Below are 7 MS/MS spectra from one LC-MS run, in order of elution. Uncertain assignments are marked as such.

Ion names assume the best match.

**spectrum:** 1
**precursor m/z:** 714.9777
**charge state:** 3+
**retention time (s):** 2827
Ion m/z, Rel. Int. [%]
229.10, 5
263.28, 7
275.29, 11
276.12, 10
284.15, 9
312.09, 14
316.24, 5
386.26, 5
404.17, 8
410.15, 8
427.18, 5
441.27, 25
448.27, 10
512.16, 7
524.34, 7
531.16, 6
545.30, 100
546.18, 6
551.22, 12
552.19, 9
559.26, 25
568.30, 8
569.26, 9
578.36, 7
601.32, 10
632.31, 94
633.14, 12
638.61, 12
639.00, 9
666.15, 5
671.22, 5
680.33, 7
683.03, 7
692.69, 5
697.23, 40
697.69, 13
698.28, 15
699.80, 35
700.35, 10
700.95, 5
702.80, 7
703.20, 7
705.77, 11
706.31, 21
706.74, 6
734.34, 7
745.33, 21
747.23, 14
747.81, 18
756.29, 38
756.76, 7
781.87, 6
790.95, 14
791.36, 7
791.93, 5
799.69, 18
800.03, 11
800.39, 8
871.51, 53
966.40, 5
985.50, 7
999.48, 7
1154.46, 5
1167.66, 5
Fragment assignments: 545.30 -> y5, 632.31 -> y6, 756.29 -> b14^2, 699.80 -> b13^2, 745.33 -> y7, 799.69 -> b15^2 or y15-H2O^2, 747.23 -> b14-H2O^2, 790.95 -> b15-H2O^2, 633.14 -> y6 13C, 448.27 -> y4, 702.80 -> y13^2, 546.18 -> y5 13C, 427.18 -> b8^2, 1154.46 -> b11
Interpretation: FANGHPDNETADELSPGDTR (probable, 90%)
Mass error: -6.4 ppm | Intensity explained: 42% | Order taken from the database: F1-D7, E9-A11, D12-E13, G17-R20

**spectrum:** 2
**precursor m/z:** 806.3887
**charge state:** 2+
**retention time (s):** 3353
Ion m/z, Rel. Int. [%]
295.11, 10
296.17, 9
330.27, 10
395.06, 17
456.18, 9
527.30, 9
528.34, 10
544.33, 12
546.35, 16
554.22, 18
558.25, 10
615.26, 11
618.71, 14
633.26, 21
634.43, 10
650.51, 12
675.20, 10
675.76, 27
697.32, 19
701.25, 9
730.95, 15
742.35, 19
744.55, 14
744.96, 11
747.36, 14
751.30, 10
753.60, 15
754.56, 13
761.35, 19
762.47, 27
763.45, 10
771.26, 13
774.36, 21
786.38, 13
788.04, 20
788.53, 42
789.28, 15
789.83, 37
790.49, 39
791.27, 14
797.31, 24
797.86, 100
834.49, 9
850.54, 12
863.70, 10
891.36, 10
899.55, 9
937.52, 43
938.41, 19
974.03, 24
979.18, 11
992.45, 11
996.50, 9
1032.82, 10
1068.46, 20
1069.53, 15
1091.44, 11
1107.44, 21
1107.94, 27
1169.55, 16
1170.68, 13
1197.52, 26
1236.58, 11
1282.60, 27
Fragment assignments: 797.86 -> prec-H2O^2, 937.52 -> y7, 790.49 -> y6, 1282.60 -> y10, 1068.46 -> y8, 938.41 -> y7 13C, 1169.55 -> y9, 1069.53 -> y8 13C, 1170.68 -> y9 13C, 544.33 -> b5, 675.20 -> b6, 330.27 -> b3, 527.30 -> b5-NH3
Interpretation: NSQLTMFTEEQKR (probable, 90%)
Mass error: -5.8 ppm | Intensity explained: 29% | Order taken from the database: N1-Q3, T8-R13

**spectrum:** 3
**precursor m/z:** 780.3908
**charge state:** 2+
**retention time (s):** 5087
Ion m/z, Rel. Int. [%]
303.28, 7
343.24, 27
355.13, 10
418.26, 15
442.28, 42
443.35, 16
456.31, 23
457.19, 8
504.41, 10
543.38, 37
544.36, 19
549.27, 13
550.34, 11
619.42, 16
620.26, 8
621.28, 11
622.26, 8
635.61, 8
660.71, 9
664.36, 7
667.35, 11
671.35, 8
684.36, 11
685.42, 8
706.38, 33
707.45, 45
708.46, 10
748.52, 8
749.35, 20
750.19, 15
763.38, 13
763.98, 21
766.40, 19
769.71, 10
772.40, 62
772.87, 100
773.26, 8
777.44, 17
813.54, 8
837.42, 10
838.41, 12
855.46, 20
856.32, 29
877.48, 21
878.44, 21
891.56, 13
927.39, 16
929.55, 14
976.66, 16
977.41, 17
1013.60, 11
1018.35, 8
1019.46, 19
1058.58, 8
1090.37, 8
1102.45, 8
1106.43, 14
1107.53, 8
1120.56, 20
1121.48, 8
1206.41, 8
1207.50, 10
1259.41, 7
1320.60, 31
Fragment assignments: 456.31 -> b4, 418.26 -> y4, 549.27 -> y5, 667.35 -> b6-NH3, 684.36 -> b6, 355.13 -> b3, 457.19 -> b4 13C, 748.52 -> y7, 303.28 -> y3
Interpretation: LQLTEVQQAMDAGR (probable, 90%)
Mass error: -6.6 ppm | Intensity explained: 10% | Order taken from the database: L1-L3, E5-V6, Q8-A9, A12-R14

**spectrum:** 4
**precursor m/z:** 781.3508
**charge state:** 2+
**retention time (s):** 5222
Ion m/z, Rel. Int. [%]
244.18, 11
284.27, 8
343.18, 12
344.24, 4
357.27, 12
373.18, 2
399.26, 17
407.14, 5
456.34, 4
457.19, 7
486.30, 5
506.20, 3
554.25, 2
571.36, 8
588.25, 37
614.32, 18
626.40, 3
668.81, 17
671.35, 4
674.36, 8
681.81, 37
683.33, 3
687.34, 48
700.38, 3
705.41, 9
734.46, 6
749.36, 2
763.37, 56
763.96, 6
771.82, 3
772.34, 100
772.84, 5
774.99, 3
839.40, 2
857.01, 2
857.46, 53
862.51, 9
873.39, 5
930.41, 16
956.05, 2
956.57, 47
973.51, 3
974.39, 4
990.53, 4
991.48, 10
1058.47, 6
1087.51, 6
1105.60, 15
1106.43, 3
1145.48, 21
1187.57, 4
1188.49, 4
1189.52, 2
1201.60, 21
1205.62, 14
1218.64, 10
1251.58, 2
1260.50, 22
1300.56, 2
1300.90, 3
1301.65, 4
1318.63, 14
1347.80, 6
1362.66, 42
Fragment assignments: 772.34 -> prec-H2O^2, 857.46 -> b7, 705.41 -> y6, 990.53 -> y9, 973.51 -> y9-NH3, 626.40 -> y11^2, 373.18 -> y3, 839.40 -> b7-H2O, 554.25 -> b4-H2O, 1251.58 -> y11
Interpretation: YFC(+57.02)TGDIGQFTPR (unlikely, 30%) / RKGGGGGEEGEGEEGR with an M+1 precursor (unlikely, 15%) / none of these (possible, 55%)

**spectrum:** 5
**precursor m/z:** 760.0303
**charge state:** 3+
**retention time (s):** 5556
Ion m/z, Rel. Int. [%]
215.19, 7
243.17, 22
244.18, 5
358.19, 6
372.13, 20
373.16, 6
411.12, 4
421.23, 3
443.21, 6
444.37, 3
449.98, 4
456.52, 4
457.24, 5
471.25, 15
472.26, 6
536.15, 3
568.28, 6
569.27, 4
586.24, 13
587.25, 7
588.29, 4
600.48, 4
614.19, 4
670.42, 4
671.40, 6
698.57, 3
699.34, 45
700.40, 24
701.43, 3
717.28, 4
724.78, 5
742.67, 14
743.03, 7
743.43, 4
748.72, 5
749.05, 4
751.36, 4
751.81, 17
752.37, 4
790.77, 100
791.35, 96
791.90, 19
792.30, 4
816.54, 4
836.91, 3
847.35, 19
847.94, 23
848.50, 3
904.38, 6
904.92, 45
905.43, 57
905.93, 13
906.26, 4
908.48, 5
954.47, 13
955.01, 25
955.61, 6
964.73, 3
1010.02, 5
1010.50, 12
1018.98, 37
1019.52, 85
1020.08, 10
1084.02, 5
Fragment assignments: 790.77 -> y13^2, 904.92 -> y15^2, 699.34 -> b6, 1018.98 -> y17^2, 700.40 -> b6 13C, 243.17 -> b2, 372.13 -> b3, 847.35 -> y14^2 or y7-NH3, 471.25 -> b4, 586.24 -> b5, 215.19 -> a2, 373.16 -> b3 13C, 472.26 -> b4 13C, 443.21 -> a4, 568.28 -> b5-H2O, 421.23 -> y3
Interpretation: LEEVDIPTC(+57.02)EEVAKEDVFR (probable, 90%)
Mass error: -6.3 ppm | Intensity explained: 41% | Order taken from the database: L1-E2, P7-D16, V17-R19

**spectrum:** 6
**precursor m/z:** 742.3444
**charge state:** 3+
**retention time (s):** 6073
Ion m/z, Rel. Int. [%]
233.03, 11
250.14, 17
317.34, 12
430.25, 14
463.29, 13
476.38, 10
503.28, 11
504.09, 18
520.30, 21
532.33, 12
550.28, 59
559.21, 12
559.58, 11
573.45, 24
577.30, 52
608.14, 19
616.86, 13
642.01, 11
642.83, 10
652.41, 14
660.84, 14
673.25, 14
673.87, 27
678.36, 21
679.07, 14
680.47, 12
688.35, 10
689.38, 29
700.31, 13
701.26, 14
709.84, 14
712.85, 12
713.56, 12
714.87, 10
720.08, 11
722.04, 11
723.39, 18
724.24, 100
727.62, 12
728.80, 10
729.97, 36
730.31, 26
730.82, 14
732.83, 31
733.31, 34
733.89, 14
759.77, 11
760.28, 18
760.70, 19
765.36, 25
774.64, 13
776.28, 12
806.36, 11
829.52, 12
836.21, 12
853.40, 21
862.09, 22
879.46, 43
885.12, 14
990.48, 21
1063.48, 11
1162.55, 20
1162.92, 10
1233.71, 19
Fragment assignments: 724.24 -> b15-H2O^2, 729.97 -> y15-H2O^2, 733.31 -> b15^2, 689.38 -> y7, 862.09 -> b18^2, 520.30 -> b5, 678.36 -> b7, 990.48 -> b21^2, 1162.55 -> y12 or b12, 774.64 -> y16^2, 317.34 -> y3, 532.33 -> y11^2 or b11^2, 503.28 -> y5, 1063.48 -> y11 or b11
Interpretation: GDYAISAASNLVESSADAADAAR (probable, 90%)
Mass error: -5.8 ppm | Intensity explained: 30% | Order taken from the database: G1-I5, S6-A7, A8-S15, D17-A18, A19-D20, A22-R23

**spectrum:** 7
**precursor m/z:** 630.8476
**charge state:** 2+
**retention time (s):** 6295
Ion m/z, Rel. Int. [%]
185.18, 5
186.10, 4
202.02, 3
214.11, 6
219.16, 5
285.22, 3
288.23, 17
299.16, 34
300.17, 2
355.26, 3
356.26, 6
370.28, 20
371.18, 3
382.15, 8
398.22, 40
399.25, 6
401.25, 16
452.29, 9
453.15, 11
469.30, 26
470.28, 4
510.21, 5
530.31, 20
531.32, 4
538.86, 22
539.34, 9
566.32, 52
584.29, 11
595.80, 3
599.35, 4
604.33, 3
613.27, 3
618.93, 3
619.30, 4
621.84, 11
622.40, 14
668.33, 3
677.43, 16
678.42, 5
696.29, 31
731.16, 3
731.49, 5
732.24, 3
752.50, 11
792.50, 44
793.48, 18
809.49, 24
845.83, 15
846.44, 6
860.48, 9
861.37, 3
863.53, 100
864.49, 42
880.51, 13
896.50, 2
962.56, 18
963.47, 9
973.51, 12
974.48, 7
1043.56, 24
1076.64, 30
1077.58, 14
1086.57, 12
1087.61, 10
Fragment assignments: 863.53 -> y7, 566.32 -> b6-H2O, 792.50 -> y6, 864.49 -> y7 13C, 398.22 -> b4, 299.16 -> b3, 1076.64 -> y9, 469.30 -> b5, 538.86 -> y9^2, 530.31 -> y4, 370.28 -> a4, 793.48 -> y6 13C, 962.56 -> y8, 288.23 -> y2, 401.25 -> y3, 677.43 -> y5, 1077.58 -> y9 13C, 973.51 -> b9, 1086.57 -> b10, 584.29 -> b6, 621.84 -> prec-H2O^2, 1087.61 -> b10 13C, 963.47 -> y8 13C, 860.48 -> b8, 452.29 -> b5-NH3, 974.48 -> b9 13C, 846.44 -> y7-NH3, 399.25 -> b4 13C, 185.18 -> b2, 678.42 -> y5 13C, 731.49 -> b7, 531.32 -> y4 13C, 470.28 -> b5 13C, 861.37 -> b8 13C
Interpretation: AINVADFELLR (confident, 99%)
Mass error: -5.3 ppm | Intensity explained: 74% | Order taken from the database: A1-I2

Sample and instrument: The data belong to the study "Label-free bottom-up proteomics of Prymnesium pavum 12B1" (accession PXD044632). The sample was taken from Prymnesium parvum. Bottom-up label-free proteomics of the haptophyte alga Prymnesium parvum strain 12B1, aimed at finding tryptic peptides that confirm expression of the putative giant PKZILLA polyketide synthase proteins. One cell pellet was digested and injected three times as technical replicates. Peptides were produced with trypsin as the protease. Instrument: Orbitrap Fusion; fragmentation: CID. Fragments were measured at unit resolution, so match them within 0.5 m/z.